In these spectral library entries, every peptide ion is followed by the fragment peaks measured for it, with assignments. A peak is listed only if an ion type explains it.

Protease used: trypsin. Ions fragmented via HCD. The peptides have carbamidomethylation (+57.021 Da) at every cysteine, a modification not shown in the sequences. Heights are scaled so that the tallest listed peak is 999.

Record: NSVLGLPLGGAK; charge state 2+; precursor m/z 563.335
- 147.112[55] [y1]
- 159.112[57] [int SV-CO]
- 171.112[18] [int LG]
- 174.087[185] [a2]
- 183.149[52] [int LP-CO]
- 184.072[121] [b2-H2O]
- 185.165[57] [int VL-CO]
- 187.107[47] [int SV]
- 202.082[390] [b2]
- 211.144[24] [int LP]
- 213.159[16] [int VL]
- 228.133[15] [int LGG]
- 268.165[57] [int GLP]
- 270.181[48] [int VLG]
- 273.155[52] [a3]
- 275.171[74] [y3]
- 283.140[380] [b3-H2O]
- 301.150[559] [b3]
- 325.186[55] [int PLGG]
- 332.193[239] [y4]
- 396.223[79] [b4-H2O]
- 414.237[47] [b4]
- 445.278[50] [y5]
- 542.329[999] [y6]
- 566.330[52] [b6-H2O]
- 655.414[157] [y7]
- 712.434[793] [y8]
- 825.518[804] [y9]
- 924.584[166] [y10]
Chance of being right: 0.99

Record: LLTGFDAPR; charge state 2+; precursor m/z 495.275
- 141.066[12] [int TG-H2O]
- 158.092[11] [y1-NH3]
- 159.076[23] [int TG]
- 175.119[144] [y1]
- 187.144[17] [int LT-CO]
- 199.180[518] [a2]
- 215.139[18] [int LT]
- 227.175[216] [b2]
- 255.144[155] [y2-NH3]
- 272.171[84] [y2]
- 294.147[12] [y5-H2O(2+)]
- 320.123[14] [int GFD]
- 328.224[18] [b3]
- 343.208[470] [y3]
- 373.185[19] [y7-H2O(2+)]
- 429.727[70] [y8-H2O(2+)]
- 458.235[167] [y4]
- 605.306[109] [y5]
- 662.326[421] [y6]
- 745.365[27] [y7-H2O]
- 763.372[999] [y7]
- 858.443[31] [y8-H2O]
- 876.449[102] [y8]
Chance of being right: 0.99

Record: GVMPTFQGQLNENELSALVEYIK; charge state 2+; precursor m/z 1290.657
- 147.113[201] [y1]
- 171.112[143] [int PT-CO]
- 181.097[233] [int PT-H2O]
- 199.107[344] [int PT]
- 260.197[293] [y2]
- 276.133[194] [int FQ]
- 288.138[147] [b3]
- 328.165[274] [int PTF-H2O]
- 330.146[137] [int MPT]
- 346.175[155] [int PTF]
- 392.182[112] [int VEY]
- 423.260[628] [y3]
- 474.233[698] [int PTFQ]
- 531.255[174] [int PTFQG]
- 552.303[830] [y4]
- 615.294[172] [b6-H2O]
- 633.307[181] [b6]
- 651.371[670] [y5]
- 659.315[341] [int PTFQGQ]
- 761.369[190] [b7]
- 764.456[437] [y6]
- 835.497[413] [y7]
- 922.524[738] [y8]
- 1035.606[419] [y9]
- 1059.527[131] [b10]
- 1138.575[230] [y20-NH3(2+)]
- 1147.087[335] [y20(2+)]
- 1147.592[582] [y20(2+) 13C]
- 1164.647[199] [y10]
- 1278.694[413] [y11]
- 1390.706[118] [y12-NH3]
- 1407.743[350] [y12]
- 1521.778[793] [y13]
- 1522.785[850] [y13 13C]
- 1634.862[668] [y14]
- 1762.921[176] [y15]
- 1802.917[155] [y16-NH3]
- 1803.906[195] [y16-NH3 13C]
- 1819.942[999] [y16]
- 1930.969[228] [y17-NH3]
- 1948.012[189] [y17]
Chance of being right: 0.99

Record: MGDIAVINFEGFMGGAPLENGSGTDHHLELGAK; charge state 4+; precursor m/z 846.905
- 147.113[61] [y1]
- 183.149[172] [int PL-CO]
- 189.069[60] [b2]
- 201.123[57] [y2-NH3]
- 211.144[119] [int PL]
- 228.134[64] [int IN]
- 246.091[103] [int MGG]
- 262.119[66] [int NF]
- 275.171[154] [y3]
- 304.096[260] [b3]
- 334.140[67] [int FEG]
- 340.187[130] [int PLE]
- 357.178[74] [int LEN]
- 388.255[198] [y4]
- 389.185[109] [a4]
- 417.181[73] [b4]
- 454.227[68] [int PLEN]
- 460.224[61] [a5]
- 488.217[170] [b5]
- 517.302[132] [y5]
- 587.285[339] [b6]
- 592.296[204] [y17(3+)]
- 630.385[115] [y6]
- 700.370[130] [b7]
- 718.351[149] [y14(2+)]
- 767.442[164] [y7]
- 773.864[124] [y15-H2O(2+)]
- 782.870[184] [y15(2+)]
- 783.374[199] [y15(2+) 13C]
- 797.392[62] [b8-NH3]
- 839.412[132] [y16(2+)]
- 878.935[195] [y17-H2O(2+)]
- 879.433[268] [y17-NH3(2+)]
- 887.940[999] [y17(2+)]
- 904.502[244] [y8]
- 923.461[83] [y18(2+)]
- 951.969[134] [y19(2+)]
- 961.482[72] [b9]
- 971.972[106] [y20-NH3(2+)]
- 980.478[500] [y20(2+)]
- 1019.521[66] [y9]
- 1046.001[184] [y21(2+)]
- 1147.547[141] [b11]
- 1148.549[189] [b11 13C]
- 1177.602[91] [y11]
- 1264.632[79] [y12]
- 1294.611[82] [b12]
- 1321.650[138] [y13]
- 1435.688[142] [y14]
- 1564.746[77] [y15]
Chance of being right: 0.99